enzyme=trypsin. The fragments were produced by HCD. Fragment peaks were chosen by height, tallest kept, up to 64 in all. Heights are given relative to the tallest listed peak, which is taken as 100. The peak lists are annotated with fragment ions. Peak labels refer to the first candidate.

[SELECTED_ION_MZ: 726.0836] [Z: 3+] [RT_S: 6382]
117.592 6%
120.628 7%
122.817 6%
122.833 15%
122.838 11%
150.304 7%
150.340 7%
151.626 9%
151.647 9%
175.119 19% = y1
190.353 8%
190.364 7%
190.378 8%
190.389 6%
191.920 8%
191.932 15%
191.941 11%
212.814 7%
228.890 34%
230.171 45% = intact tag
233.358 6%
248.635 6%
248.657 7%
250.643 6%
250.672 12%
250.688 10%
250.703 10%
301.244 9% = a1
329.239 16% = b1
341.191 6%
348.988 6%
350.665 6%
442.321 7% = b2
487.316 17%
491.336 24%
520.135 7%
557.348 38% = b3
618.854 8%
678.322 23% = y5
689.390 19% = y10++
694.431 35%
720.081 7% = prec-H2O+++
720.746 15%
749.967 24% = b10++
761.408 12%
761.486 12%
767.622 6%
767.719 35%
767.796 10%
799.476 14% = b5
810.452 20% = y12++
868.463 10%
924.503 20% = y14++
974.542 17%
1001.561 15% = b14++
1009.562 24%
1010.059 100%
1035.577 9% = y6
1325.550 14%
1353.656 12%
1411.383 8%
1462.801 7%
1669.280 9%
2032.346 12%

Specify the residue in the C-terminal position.
It is arginine (R).

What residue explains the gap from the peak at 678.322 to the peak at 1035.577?
Taking the difference yields 357.255, in agreement with lysine (K) with a TMT 6/10/11-plex tag, residue mass 357.258.

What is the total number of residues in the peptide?
It has 15 residues.

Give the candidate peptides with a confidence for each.
[TMT6plex]-VIDIEAATVK[TMT6plex]PYNER
Chance of being right: 0.99

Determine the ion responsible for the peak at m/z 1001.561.
m/z 1001.561, ion b14++, the first 14 residues (VIDIEAATVKPYNE), charge 2+.

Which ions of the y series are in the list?
y1, y5, y6, y10, y12 and y14.

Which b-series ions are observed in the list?
b1, b2, b3, b5, b10 and b14.